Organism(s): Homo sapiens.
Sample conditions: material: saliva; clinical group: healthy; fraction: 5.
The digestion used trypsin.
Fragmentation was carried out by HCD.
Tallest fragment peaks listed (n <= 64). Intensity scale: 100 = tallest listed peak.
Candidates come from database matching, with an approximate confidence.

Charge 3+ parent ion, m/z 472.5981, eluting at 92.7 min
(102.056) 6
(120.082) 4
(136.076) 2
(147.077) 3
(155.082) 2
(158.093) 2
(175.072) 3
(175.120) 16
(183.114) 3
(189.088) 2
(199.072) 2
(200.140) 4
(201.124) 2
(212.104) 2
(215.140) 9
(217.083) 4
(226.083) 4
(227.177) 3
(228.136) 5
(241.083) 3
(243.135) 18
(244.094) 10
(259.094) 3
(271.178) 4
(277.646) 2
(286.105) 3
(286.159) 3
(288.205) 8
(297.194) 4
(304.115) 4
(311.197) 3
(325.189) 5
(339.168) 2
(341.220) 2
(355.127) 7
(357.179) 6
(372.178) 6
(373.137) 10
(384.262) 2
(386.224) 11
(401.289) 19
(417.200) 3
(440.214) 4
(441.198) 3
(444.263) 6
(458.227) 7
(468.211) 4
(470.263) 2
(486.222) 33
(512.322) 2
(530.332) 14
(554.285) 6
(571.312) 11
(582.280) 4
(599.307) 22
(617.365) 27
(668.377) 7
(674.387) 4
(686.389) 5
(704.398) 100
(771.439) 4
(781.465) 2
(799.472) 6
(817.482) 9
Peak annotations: 102.056 = Imm-E; 147.077 = internal SS-CO; 158.093 = y1-NH3; 175.072 = internal SS; 175.120 = y1; 183.114 = internal LS-H2O; 189.088 = internal SE-CO; 199.072 = internal SE-H2O; 200.140 = internal NI-CO; 201.124 = internal LS; 215.140 = a2; 217.083 = internal SE; 226.083 = internal EN-H2O; 227.177 = internal IL; 228.136 = internal NI; 241.083 = internal EE-H2O; 243.135 = b2; 244.094 = internal EN; 259.094 = internal EE; 271.178 = y2-NH3; 286.105 = internal SSE-H2O; 288.205 = y2; 304.115 = internal SSE; 339.168 = internal ENI-H2O; 341.220 = internal NIL; 355.127 = internal EEN-H2O; 357.179 = internal ENI; 372.178 = b3; 373.137 = internal EEN; 384.262 = y3-NH3; 401.289 = y3; 417.200 = internal LSSE; 458.227 = a4; 468.211 = b4-H2O; 470.263 = internal ENIL; 486.222 = b4; 512.322 = y4-H2O; 530.332 = y4; 571.312 = a5; 582.280 = b5-NH3; 599.307 = b5; 617.365 = y5; 686.389 = y6-H2O; 704.398 = y6; 799.472 = y7-H2O; 817.482 = y7
Candidate: IEENILSSELLR - 99%
Share of listed intensity explained: 85% | Bond coverage: 10 of 11 | Taxon: Homo sapiens | Precursor neutral mass: 1414.772 Da | Order not fixed by the main ion series: I1-E2